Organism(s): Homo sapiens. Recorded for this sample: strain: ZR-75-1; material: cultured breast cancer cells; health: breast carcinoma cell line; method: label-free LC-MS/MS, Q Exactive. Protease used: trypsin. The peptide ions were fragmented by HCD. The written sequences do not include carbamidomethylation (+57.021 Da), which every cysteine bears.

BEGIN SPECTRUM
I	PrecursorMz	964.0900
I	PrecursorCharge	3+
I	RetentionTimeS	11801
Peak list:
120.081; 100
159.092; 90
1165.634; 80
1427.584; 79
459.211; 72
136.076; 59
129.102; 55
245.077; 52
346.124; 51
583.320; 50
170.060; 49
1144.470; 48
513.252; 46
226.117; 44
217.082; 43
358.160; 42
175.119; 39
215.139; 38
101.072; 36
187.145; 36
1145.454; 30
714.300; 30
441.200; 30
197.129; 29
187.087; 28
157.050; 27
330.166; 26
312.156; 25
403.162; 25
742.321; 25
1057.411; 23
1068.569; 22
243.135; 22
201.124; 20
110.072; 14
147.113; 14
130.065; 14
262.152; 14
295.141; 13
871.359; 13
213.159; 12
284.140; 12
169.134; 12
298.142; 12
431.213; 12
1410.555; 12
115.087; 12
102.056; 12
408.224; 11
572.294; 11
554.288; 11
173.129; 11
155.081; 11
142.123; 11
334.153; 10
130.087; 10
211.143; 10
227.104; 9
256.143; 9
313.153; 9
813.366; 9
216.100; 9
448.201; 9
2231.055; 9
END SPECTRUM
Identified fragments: [(175.119, "y1"), (262.152, "y2"), (513.252, "y4"), (742.321, "y6"), (871.359, "y7"), (1057.411, "y9"), (1144.470, "y10"), (1427.584, "y12"), (714.300, "y12^2"), (215.139, "b2"), (330.166, "b3"), (459.211, "b4"), (572.294, "b5"), (1410.555, "y12-17"), (197.129, "b2-18"), (312.156, "b3-18"), (441.200, "b4-18"), (554.288, "b5-18"), (187.145, "a2"), (431.213, "a4"), (213.159, "internal-LV"), (217.082, "internal-TD"), (226.117, "internal-QP"), (243.135, "internal-EL"), (245.077, "internal-DE"), (256.143, "internal-PW-28"), (284.140, "internal-PW"), (334.153, "internal-WF"), (346.124, "internal-TDE"), (358.160, "internal-DEL"), (403.162, "internal-SEW"), (101.072, "immonium Q"), (102.056, "immonium E"), (110.072, "immonium H"), (120.081, "immonium F"), (159.092, "immonium W")]
Call: LTDELVSEWFN(deam)QPWSGEENDNHSR - 50% or LTDELVSEWFNQ(deam)PWSGEENDNHSR - 40% or LTDELVSEWFNQPWSGEENDNHSR via the M+1 peak - 10%
Source protein: Mediator of RNA polymerase II transcription subunit 13-like (MED13L, Q71F56) | Protein's organism: Homo sapiens